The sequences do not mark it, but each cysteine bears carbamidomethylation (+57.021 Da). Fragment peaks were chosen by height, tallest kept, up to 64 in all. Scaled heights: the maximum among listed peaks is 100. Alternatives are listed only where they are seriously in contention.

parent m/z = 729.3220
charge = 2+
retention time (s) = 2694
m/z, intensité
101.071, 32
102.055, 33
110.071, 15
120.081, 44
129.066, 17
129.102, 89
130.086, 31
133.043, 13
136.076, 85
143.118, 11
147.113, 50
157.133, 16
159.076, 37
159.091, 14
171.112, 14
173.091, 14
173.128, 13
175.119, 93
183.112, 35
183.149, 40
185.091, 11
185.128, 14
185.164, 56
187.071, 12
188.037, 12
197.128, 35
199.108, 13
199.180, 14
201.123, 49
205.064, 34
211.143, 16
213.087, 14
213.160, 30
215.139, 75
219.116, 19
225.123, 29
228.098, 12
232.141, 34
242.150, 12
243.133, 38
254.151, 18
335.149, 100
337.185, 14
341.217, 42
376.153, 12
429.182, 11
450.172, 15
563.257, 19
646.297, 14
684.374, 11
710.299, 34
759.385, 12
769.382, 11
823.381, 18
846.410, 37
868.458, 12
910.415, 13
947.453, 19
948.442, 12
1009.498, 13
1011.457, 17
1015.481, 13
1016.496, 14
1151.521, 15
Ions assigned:
y2 335.149
y1 175.119
a2 215.139
b2 243.133
y7-CH4SO 846.410
y5 710.299
a1 102.055
b2-H2O 225.123
y4 563.257
y6 823.381
y8 1011.457
y3 450.172
y10-CH4SO 1151.521
y5-CH4SO 646.297
y7 910.415
C(cam) immonium 133.043
internal M[Oxidation]ID 376.153
y6-CH4SO 759.385
b4-H2O 429.182
ID: ELGM[Oxidation]TSLM[Oxidation]IDCR, probability 0.99
Mods: oxidation on M4 and oxidation on M8 | Theoretical neutral mass: 1456.6360 Da | Mass error: -4.5 ppm | Intensity explained: 35% | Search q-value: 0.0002 | Protein: UDP-galactopyranose mutase C-terminal domain-containing protein (PANT1444_LOCUS14182, A0A7S0EXE5) | Location: 5-16 | Precursor neutral mass: 1456.629 Da | Order taken from the database: E1-L2, G3-M4

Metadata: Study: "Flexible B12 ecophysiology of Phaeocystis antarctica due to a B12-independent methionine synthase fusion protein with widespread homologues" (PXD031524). Species sampled: Phaeocystis antarctica. The peptides result from digestion with trypsin. The spectra were recorded on Q Exactive.